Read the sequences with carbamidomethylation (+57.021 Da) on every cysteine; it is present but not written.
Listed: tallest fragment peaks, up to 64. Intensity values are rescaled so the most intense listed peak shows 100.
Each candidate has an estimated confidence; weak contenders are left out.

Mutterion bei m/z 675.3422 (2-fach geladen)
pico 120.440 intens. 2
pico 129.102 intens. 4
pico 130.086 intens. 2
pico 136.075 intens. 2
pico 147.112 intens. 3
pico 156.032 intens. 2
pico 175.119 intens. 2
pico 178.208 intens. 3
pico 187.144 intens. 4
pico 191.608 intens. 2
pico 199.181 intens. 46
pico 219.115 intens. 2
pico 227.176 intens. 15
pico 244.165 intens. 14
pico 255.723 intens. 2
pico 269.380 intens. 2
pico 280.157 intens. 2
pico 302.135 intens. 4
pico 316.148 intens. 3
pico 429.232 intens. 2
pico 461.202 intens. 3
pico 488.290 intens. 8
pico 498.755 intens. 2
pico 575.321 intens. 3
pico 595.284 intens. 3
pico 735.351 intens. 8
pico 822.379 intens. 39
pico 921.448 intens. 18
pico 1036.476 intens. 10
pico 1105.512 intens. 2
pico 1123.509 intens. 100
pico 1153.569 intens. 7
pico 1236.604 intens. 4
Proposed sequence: LLSDVSCSPFPK
Posterior probability: 0.99
Modifications: only the fixed ones
Theoretical neutral mass: 1348.6697 Da
Error: +0.1 ppm
Explained intensity: 88%
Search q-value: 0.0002
Taxon: Trichoplusia ni
Precursor neutral mass: 1348.670 Da
Stretches of unproven order: P9-F10
Explained peaks: y10 at 1123.509; a2 at 199.181; y7 at 822.379; y8 at 921.448; b2 at 227.176; y2 at 244.165; y9 at 1036.476; y6 at 735.351; y4 at 488.290; y11 at 1236.604; internal SDV at 302.135; y1-H2O at 129.102; y5 at 575.321; internal LSD at 316.148; y1 at 147.112; b4 at 429.232; y10-H2O at 1105.512; y1-NH3 at 130.086

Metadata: Species in the dataset: Spodoptera frugiperda and Trichoplusia ni. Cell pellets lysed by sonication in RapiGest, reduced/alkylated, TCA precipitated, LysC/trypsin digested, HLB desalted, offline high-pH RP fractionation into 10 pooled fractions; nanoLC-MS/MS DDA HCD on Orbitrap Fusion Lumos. Experimental condition: strain: High Five; material: cells; extract: tryptic peptides, high pH reversed-phase prefractionated; method: MaxQuant Andromeda peak list, HCD FTMS. Protein cleavage by trypsin. Multiply charged fragments may be listed at their singly charged m/z, since the data were charge-deconvoluted.